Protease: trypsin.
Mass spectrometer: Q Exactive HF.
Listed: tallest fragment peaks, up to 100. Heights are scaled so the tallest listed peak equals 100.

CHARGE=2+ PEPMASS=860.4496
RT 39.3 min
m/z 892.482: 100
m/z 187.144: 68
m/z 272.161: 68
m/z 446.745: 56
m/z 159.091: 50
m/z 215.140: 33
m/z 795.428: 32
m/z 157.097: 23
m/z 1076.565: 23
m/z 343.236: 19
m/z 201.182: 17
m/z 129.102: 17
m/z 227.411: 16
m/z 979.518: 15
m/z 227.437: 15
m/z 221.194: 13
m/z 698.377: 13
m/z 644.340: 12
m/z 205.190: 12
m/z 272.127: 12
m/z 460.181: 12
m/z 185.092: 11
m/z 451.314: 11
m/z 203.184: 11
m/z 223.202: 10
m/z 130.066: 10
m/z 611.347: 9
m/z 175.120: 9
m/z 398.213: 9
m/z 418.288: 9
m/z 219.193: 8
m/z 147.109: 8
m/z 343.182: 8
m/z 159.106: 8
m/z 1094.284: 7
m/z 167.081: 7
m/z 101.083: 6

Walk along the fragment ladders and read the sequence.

The precursor ion at m/z 860.4496 carries charge 2+, so its neutral mass is 1718.885 Da.

Stepping through the y ions from the C-terminus, beginning from water plus a proton (19.018):
y1 451.314: +432.296 = K(+304.21)
y2 611.347: +160.033 = C(+57.02)
y3 698.377: +87.030 = S
y4 795.428: +97.051 = P
y5 892.482: +97.054 = P
y6 979.518: +87.036 = S
y7 1076.565: +97.047 = P
End of the y ladder to MH+: 643.33 = residues not identified by this step

b series read N-terminus first; origin at a proton (1.007):
b2 215.140: +214.133 = a mass that would fit L/I + T
b3 272.161: +57.021 = G
b 644.340: +372.179 = residues not identified by this step

Combined: [gap 214.133]G[gap 372.179]PSPPSC[Carbamidomethyl]K[iTRAQ8plex]. These steps give only the mass of each gap.

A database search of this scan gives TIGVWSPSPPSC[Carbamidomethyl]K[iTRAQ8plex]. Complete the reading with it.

Gap 214.133 -> TI (214.132)
Gap 372.179 -> VWS (372.180)
The peptide's calculated mass is 1718.897 Da.

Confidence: confident
Peak labels: 129.10 is internal GV-CO, 157.10 is internal GV, 159.09 is immonium W, 167.08 is internal SP-H2O, 185.09 is internal SP, 187.14 is a2, 215.14 is b2, 272.16 is b3, 451.31 is y1, 611.35 is y2, 644.34 is b6, 698.38 is y3, 795.43 is y4, 892.48 is y5, 979.52 is y6, 1076.57 is y7